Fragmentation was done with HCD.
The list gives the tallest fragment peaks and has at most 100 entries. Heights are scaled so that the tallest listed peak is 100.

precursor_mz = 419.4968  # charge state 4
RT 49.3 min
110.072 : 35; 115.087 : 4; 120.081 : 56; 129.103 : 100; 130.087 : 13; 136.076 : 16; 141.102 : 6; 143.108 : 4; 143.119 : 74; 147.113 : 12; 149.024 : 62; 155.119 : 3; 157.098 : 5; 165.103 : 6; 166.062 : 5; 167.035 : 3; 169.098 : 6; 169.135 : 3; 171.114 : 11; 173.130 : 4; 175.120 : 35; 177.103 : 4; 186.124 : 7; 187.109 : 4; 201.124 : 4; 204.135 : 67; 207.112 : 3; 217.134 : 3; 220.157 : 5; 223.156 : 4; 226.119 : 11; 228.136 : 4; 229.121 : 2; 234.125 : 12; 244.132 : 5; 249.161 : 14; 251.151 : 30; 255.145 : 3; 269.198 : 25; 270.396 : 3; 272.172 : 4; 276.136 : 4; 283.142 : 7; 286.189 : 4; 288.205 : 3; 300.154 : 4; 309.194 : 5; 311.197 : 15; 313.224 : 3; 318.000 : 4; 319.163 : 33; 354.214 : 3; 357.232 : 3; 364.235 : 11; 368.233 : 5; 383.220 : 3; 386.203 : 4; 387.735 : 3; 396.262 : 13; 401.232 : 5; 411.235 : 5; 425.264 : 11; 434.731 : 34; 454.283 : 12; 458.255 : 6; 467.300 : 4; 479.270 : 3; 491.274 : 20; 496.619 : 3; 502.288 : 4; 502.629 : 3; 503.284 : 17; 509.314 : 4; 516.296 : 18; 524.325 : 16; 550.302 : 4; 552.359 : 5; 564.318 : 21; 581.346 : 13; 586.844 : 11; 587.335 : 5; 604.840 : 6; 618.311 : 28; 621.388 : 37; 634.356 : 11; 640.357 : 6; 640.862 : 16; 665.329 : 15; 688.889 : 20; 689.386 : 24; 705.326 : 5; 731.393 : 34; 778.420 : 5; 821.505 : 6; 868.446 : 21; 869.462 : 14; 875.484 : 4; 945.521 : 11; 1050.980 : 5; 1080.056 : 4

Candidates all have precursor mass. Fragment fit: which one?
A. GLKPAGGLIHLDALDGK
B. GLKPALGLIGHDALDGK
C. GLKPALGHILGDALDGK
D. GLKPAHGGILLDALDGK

Final answer: A, GLKPAGGLIHLDALDGK.

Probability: 0.99
Peak assignments: 129.103 (y1-H2O); 143.119 (a2); 204.135 (y2); 110.072 (immonium H); 731.393 (y7); 434.731 (y8++); 319.163 (y3); 251.151 (internal-IH); 618.311 (y6); 689.386 (y14++ isotope); 564.318 (b7-NH3); 868.446 (y8); 491.274 (y9++); 688.889 (y14++); 503.284 (y5); 524.325 (b6); 396.262 (b4); 581.346 (b7); 130.087 (y1-NH3); 147.113 (y1); 171.114 (b2); 226.119 (internal-PAG); 586.844 (b12++); 364.235 (internal-LIH); 283.142 (internal-PAGG); 186.124 (y2-H2O); 640.357 (y13++); 141.102 (b3-H2O++); 169.098 (internal-PA); 604.840 (y12++); 502.288 (y15+++); 300.154 (internal-LDA); 187.109 (y2-NH3); 228.136 (internal-GGL); 509.314 (internal-PAGGLI); 467.300 (b5); 201.124 (internal-LD-CO); 223.156 (internal-IH-CO); 354.214 (internal-KPAG); 229.121 (internal-LD)